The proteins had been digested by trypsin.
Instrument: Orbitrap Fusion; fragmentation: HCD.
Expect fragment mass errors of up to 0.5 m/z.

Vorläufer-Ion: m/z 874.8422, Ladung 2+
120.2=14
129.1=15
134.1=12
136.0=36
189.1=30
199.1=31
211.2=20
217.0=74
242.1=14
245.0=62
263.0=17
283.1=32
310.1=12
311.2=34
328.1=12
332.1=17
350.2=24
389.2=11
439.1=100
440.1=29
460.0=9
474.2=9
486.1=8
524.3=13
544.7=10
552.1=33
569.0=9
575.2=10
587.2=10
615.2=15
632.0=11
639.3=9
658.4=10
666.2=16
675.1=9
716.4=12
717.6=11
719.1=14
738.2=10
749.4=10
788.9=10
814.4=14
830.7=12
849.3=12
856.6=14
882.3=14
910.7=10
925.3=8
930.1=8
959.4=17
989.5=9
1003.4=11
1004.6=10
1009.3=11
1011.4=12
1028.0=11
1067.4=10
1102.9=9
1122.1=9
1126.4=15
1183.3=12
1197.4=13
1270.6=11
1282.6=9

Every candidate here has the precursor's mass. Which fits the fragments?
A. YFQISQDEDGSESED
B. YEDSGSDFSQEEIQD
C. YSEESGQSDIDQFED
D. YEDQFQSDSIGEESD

Answer: A (YFQISQDEDGSESED). b and y ions matched: 14 for A, 4 for B, 2 for C and 3 for D.

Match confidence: 99%
Assigned peaks:
b3: 439.1
y2-H2O: 245.0
b2: 311.2
b4: 552.1
a2: 283.1
b3 isotope: 440.1
y3: 350.2
y2: 263.0
b9: 1126.4
b7: 882.3
a4: 524.3
y11: 1197.4
b8: 1011.4
y1: 134.1
b10: 1183.3
b11: 1270.6
y7: 738.2
b5: 639.3